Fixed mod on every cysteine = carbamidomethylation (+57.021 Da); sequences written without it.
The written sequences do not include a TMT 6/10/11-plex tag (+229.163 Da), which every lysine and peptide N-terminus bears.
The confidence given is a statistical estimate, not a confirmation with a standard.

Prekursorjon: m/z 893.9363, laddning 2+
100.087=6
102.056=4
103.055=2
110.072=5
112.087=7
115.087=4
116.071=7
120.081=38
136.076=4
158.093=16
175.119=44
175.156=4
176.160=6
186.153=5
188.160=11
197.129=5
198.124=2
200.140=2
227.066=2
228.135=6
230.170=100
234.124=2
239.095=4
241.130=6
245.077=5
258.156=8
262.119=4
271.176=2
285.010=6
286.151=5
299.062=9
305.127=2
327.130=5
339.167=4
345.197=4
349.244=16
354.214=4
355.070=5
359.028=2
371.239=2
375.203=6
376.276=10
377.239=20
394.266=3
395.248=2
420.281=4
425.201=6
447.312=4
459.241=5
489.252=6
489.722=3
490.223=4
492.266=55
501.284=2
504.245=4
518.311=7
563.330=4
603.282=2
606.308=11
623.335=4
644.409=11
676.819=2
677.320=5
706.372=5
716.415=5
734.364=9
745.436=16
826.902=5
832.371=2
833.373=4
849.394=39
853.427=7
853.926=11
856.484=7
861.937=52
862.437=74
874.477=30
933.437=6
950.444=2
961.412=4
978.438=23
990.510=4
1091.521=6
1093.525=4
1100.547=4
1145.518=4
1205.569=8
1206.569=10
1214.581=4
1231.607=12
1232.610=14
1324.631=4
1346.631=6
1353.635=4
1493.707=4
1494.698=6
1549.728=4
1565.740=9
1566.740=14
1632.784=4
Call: FDNQDELNFLM[Oxidation]R
Confidence: confident
Monoisotopic mass: 1785.8559 Da
Precursor error: +1.2 ppm
Cleavages seen: 9 of 11
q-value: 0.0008
Precursor neutral mass: 1785.858 Da
Annotation: 175.12: y1, 377.24: b1, 492.27: b2, 606.31: b3, 734.36: b4, 849.39: b5, 978.44: b6, 1091.52: b7, 1205.57: b8, 158.09: y1-NH3, 258.16: y2-CH4SO, 305.13: y2-NH3, 371.24: y3-CH4SO, 518.31: y4-CH4SO, 745.44: y6-CH4SO, 874.48: y7-CH4SO, 1231.61: y10-CH4SO, 1346.63: y11-CH4SO, 832.37: b5-NH3, 961.41: b6-NH3, 349.24: a1, 706.37: a4, 950.44: a6, 861.94: prec-CH4SO^2, 375.20: LNF internal, 504.25: ELNF internal, 102.06: E immonium, 112.09: R-NH3 immonium, 120.08: F immonium, 230.17: tag ion, 862.44: prec-CH4SO^2+i, 1206.57: b8+i, 1232.61: y10-CH4SO+i

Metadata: The sample is from Mus musculus. Sample conditions: strain: C57BL/6 background; material: tibialis anterior muscle; health: mixed: healthy and Duchenne muscular dystrophy models; multiplexed genotypes: wild type, mdx, mdx52 (3 mice each); fraction: IEF fraction 14. Proteolytic enzyme: trypsin. Mass spectrometer Q Exactive, fragmentation HCD.